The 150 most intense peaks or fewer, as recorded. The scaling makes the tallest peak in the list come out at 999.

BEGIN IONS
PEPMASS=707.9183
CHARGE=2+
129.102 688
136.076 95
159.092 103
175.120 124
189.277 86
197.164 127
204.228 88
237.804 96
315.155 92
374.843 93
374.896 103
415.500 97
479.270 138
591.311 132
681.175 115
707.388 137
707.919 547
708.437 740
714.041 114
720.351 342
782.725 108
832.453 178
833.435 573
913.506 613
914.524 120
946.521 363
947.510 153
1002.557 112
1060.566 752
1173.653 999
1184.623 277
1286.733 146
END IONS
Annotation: 175.120 (y1 +R), 591.311 (y5), 720.351 (y6 +E), 833.435 (y7 +L), 946.521 (y8 +L), 1060.566 (y9 +N), 1173.653 (y10 +I), 1286.733 (y11 +L), 707.919 (precursor(2+))
Sequence: KLINLLESESLR
Conf.: 0.99
Formula: C62H111N17O20 | Error: +2.1 ppm | Share of listed intensity explained: 47% | Bonds covered: 8 of 11 | Protein: Diphthine--ammonia ligase (LOC113496068, A0A7E5VRQ0) | Location: 389-400 | Taxon: Trichoplusia ni | Order taken from the database: S8-L11

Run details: The study's record names Spodoptera frugiperda and Trichoplusia ni. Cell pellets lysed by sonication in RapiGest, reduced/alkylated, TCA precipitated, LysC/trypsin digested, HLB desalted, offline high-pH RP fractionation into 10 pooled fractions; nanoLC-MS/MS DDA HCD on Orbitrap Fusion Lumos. Sample details: strain: High Five; material: cells; extract: tryptic peptides, high pH reversed-phase prefractionated; method: MaxQuant Andromeda peak list, HCD FTMS. Proteolytic enzyme: trypsin. Processing: isotope clusters collapsed and converted to charge 1; other peaks left as measured.